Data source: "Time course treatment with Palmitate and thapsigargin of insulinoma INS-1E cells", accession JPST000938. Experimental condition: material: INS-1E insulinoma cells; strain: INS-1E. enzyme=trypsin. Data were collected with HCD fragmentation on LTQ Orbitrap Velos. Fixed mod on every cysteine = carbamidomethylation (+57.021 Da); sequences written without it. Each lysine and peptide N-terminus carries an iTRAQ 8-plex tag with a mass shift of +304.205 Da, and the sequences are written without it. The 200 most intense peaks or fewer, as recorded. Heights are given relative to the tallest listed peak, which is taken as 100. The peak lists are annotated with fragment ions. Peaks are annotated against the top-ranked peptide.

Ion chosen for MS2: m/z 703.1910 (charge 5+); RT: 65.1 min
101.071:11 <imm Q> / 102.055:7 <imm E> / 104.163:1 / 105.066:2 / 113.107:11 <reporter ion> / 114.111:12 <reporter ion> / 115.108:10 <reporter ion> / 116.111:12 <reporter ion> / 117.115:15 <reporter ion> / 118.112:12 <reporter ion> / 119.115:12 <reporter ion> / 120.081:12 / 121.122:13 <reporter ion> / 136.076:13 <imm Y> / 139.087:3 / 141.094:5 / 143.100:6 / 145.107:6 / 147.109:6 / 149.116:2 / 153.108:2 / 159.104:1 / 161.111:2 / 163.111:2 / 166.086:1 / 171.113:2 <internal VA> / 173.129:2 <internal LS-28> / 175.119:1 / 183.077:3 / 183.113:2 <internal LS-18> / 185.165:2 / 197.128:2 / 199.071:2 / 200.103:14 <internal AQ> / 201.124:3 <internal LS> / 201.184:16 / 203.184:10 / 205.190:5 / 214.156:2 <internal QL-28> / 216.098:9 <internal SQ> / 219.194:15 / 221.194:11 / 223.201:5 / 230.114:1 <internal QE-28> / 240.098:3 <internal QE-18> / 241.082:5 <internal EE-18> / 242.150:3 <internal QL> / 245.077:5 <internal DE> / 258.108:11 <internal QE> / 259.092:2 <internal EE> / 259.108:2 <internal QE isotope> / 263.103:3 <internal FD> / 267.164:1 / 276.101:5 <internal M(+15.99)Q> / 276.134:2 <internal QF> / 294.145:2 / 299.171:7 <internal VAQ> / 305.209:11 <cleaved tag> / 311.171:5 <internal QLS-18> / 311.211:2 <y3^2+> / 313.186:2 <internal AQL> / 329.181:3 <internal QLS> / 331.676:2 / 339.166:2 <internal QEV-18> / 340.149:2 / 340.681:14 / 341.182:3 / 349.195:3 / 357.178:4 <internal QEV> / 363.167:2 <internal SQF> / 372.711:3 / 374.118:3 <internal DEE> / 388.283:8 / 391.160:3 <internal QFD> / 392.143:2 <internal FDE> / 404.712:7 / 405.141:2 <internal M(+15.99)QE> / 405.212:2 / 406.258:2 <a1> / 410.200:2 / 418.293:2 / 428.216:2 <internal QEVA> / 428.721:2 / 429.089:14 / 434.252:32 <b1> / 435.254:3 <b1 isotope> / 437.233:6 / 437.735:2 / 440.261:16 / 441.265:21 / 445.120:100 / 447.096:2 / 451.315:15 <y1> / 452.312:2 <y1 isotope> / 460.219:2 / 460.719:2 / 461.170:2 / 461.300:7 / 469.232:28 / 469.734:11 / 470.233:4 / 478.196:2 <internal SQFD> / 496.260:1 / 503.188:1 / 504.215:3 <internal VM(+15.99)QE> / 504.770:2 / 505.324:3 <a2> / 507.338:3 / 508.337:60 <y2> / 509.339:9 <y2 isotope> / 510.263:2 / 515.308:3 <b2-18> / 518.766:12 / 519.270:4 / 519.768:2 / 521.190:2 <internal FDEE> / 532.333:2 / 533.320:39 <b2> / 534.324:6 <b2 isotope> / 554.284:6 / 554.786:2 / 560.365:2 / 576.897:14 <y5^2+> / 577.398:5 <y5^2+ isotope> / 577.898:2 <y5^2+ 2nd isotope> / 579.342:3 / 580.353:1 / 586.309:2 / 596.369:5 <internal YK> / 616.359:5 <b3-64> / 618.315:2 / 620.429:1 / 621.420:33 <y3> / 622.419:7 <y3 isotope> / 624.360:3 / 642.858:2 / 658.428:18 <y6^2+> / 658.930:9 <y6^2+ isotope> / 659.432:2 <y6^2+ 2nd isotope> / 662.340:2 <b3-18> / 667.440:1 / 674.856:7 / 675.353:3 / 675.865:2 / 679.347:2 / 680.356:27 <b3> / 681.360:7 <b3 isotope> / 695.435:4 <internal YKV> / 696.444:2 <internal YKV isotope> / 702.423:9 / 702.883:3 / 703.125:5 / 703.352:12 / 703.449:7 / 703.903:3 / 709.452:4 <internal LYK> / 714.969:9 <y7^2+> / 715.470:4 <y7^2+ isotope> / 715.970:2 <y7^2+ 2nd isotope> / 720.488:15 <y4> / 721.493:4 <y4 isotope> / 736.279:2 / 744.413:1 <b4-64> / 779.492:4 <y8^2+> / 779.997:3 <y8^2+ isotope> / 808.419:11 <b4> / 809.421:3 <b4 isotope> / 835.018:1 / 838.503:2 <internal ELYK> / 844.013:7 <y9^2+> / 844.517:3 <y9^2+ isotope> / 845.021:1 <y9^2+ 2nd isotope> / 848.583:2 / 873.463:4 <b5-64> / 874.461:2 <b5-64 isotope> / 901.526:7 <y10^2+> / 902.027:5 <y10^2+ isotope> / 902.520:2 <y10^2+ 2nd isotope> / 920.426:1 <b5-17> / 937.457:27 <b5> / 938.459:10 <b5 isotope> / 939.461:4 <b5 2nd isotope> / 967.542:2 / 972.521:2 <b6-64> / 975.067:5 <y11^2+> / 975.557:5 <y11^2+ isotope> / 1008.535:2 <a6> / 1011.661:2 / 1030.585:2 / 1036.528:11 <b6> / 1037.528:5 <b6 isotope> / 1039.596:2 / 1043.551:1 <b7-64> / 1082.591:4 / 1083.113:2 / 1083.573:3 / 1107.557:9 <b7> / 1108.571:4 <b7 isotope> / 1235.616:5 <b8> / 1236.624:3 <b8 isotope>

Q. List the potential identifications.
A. EVM(+15.99)QEVAQLSQFDEELYKVIGK 90%

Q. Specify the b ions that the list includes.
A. b1, b2, b3, b4, b5, b6, b7 and b8.

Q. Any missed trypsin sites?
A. It contains 1, located after K18.

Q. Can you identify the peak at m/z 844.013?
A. The signal at m/z 844.013 corresponds to y9^2+, namely the last 9 residues (EELYKVIGK), charge 2+.

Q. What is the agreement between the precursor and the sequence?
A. The error is +3.9 ppm, given a calculated m/z of 703.1882.